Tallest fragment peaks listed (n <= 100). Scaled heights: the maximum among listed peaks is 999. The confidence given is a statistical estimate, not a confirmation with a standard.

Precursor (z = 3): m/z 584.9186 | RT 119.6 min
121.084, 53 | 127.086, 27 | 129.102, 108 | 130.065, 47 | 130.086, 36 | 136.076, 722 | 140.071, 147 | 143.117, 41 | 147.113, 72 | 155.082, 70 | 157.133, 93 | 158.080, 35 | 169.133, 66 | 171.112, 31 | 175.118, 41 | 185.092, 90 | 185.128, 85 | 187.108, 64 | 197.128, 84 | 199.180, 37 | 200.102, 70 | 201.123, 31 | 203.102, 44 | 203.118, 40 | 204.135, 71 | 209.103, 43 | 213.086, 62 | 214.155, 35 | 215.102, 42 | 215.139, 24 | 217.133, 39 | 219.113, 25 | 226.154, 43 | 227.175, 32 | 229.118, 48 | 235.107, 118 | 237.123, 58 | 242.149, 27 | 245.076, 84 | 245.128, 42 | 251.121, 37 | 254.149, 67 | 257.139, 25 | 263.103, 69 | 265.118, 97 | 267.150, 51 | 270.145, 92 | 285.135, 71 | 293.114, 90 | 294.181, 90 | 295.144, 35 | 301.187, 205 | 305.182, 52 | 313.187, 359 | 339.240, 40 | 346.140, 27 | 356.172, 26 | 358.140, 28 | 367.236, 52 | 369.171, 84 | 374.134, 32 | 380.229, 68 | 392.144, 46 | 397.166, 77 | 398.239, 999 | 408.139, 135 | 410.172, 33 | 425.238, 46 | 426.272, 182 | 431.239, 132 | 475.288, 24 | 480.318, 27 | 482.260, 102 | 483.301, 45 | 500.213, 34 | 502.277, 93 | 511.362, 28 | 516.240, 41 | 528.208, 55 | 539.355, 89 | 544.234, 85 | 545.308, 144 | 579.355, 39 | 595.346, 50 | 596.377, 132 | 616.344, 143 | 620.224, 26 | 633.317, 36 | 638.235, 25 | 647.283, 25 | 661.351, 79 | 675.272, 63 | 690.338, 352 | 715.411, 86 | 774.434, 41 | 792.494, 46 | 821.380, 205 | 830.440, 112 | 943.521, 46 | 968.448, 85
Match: ETYEDFFMGMAHFK
Posterior probability: 0.99
Chemical formula: C81H109N17O23S2 | Theoretical neutral mass: 1751.7324 Da | Precursor mass error: +0.9 ppm | Matched intensity: 28% | Cleavages seen: 9 of 13 | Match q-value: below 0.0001 | Observed mass: 1751.734 Da | Residues whose order the peaks leave open: E1-D5
Peak labels: 147.11 -> y1 | 294.18 -> y2 | 431.24 -> y3 | 502.28 -> y4 | 633.32 -> y5 | 690.34 -> y6 | 821.38 -> y7 | 968.45 -> y8 | 638.24 -> b5 | 129.10 -> y1-H2O | 130.09 -> y1-NH3 | 213.09 -> b2-H2O | 620.22 -> b5-H2O | 203.10 -> a2 | 356.17 -> internal-AHF | 374.13 -> internal-EDF-H2O | 392.14 -> internal-EDF | 397.17 -> internal-GMAH | 408.14 -> internal-YED | 410.17 -> internal-DFF | 136.08 -> Imm-Y
Another precursor seems to contribute: VAM(ox)LGFAASLLGEGITGK, 3+, precursor 584.32. Ions: 171.11 -> b2 | 204.14 -> y2 | 305.18 -> y3 | 475.29 -> y5 | 661.35 -> y7 | 774.43 -> y8

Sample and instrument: Sample from Glycine max. Sample conditions: material: leaf; setting: growth chamber, vermiculite; time: 28 days after planting. The digesting enzyme was trypsin. Mass spectrometer used: Q Exactive HF.